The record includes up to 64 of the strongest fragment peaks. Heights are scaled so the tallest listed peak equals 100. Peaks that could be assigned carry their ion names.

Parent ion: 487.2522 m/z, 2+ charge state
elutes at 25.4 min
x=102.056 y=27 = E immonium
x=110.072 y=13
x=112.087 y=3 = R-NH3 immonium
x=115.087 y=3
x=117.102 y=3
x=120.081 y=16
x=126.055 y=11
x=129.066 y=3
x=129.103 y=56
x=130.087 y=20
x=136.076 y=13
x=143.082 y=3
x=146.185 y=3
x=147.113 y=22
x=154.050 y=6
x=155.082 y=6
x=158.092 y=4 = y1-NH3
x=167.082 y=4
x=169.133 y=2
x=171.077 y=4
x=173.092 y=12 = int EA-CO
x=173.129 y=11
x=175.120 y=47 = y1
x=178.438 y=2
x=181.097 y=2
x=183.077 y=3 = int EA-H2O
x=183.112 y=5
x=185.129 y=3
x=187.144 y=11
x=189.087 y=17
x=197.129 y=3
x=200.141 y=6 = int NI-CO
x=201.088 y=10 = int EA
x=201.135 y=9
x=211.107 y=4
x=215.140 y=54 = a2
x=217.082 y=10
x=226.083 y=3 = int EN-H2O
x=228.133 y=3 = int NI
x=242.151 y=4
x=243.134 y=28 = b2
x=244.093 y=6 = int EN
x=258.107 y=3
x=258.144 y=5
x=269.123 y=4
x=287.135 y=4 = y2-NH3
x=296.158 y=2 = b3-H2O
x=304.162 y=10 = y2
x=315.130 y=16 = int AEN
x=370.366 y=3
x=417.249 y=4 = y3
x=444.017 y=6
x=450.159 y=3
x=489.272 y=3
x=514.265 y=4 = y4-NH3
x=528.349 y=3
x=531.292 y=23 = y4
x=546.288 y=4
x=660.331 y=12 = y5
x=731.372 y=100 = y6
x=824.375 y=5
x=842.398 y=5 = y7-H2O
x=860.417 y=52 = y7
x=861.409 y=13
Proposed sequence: IEAENIER [99%]
Modified residues: none
Calculated monoisotopic mass: 972.4876 Da
Mass error: +2.3 ppm
Bond coverage: 7 of 7
Protein: Flagellar secretion chaperone FliS (HMPREF9195_00043, A0AA87NU52)
Position in protein: 48-55
Neutral mass: 972.490 Da
Residues whose order the peaks leave open: none

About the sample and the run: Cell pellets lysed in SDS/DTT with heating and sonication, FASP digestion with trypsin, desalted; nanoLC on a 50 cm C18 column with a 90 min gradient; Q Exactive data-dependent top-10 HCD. Sample conditions: material: cell pellet. The peptides result from digestion with trypsin. MS/MS acquired on Q Exactive.